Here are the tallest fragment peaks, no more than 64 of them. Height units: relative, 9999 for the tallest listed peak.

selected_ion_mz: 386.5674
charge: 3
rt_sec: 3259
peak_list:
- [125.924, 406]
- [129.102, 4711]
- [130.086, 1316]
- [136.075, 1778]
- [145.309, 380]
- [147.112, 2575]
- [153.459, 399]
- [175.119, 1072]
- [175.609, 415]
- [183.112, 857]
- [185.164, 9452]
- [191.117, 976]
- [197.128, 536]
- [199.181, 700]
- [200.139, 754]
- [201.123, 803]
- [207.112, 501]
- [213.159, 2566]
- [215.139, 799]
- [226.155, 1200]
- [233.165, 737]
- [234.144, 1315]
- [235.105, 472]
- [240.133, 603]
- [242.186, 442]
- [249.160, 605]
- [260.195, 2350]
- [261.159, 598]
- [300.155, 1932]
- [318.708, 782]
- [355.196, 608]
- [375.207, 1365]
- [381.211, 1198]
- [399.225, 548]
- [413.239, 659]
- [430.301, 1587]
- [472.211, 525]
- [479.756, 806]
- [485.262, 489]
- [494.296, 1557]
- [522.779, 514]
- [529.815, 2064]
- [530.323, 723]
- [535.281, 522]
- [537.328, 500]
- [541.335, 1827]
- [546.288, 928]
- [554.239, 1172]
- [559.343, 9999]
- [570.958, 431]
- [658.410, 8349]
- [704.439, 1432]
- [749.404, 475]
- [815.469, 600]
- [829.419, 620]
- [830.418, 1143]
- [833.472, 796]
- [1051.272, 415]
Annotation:
y1+ +K	147.112
y2+ +S	234.144
y3+ +F	381.211
y4+ +I	494.296
y6+ +PI	704.439
y7+ +E	833.472
y9++ +PK	529.815
b2+ +VP	197.128
y1-H2O+	129.102
y1-NH3+	130.086
y7-H2O+	815.469
Sequence: VPKEPIIFSK
Assignment confidence: very high
Modified residues: none | Error: -4.5 ppm | Share of listed intensity explained: 22% | Bond coverage: 8 of 9 | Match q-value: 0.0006 | Neutral mass: 1156.680 Da

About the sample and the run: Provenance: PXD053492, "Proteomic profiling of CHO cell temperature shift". Species: Cricetulus griseus. Recorded for this sample: strain: CHO-K1 (monoclonal antibody producing); material: cells; medium: SFM-II; treatment: temperature shift to 31 °C. Protease: trypsin. Which instrument and fragmentation? Orbitrap Eclipse and HCD.